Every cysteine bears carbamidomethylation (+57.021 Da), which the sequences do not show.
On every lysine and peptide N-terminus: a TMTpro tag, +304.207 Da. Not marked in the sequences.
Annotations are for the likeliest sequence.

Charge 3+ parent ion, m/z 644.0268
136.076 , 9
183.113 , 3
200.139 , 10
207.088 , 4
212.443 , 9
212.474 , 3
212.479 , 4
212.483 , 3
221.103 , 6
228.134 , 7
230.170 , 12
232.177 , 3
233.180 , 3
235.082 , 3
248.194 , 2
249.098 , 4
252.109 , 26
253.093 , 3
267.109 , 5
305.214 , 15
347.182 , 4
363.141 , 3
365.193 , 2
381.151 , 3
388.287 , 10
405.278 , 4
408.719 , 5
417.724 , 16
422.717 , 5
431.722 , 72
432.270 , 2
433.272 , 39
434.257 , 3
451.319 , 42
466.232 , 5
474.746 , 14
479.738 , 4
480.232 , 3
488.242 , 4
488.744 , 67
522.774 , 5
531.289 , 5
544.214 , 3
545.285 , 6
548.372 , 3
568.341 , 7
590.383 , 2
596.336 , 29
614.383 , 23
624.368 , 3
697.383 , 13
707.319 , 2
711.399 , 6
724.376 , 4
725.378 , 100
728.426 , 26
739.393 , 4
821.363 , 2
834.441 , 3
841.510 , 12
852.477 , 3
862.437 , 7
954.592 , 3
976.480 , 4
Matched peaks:
- 451.319: y1 +K
- 614.383: y2 +Y
- 728.426: y3 +N
- 841.510: y4 +I
- 954.592: y5 +I
- 433.272: b1 +Q
- 596.336: b2 +Y
- 725.378: b3 +E
- 862.437: b4 +H
- 431.722: b4^2+
- 976.480: b5 +N
- 488.744: b5^2+
- 545.285: b6^2+ +I
- 711.399: y3-NH3
- 422.717: b4-H2O^2+
- 479.738: b5-H2O^2+
- 480.232: b5-NH3^2+
- 405.278: a1
- 568.341: a2
- 697.383: a3
- 834.441: a4
- 200.139: int. NI-CO
- 228.134: int. NI
- 249.098: int. EH-H2O
- 252.109: int. HN
- 267.109: int. EH
- 363.141: int. EHN-H2O
- 365.193: int. HNI
- 381.151: int. EHN
- 544.214: int. YEHN
- 136.076: immonium Y
- 305.214: whole tag
ID: QYEHNIINYK 99%
Calculated monoisotopic mass: 1929.0605 Da
Share of listed intensity explained: 78%
Backbone bonds with an ion: 9 of 9
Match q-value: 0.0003
Order not fixed by the main ion series: none

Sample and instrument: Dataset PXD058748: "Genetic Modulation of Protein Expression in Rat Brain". The sample was sourced from Rattus norvegicus. Sample details: material: whole brain. Digestion protease: trypsin. The measurements used Orbitrap Fusion as the mass spectrometer and HCD for fragmentation.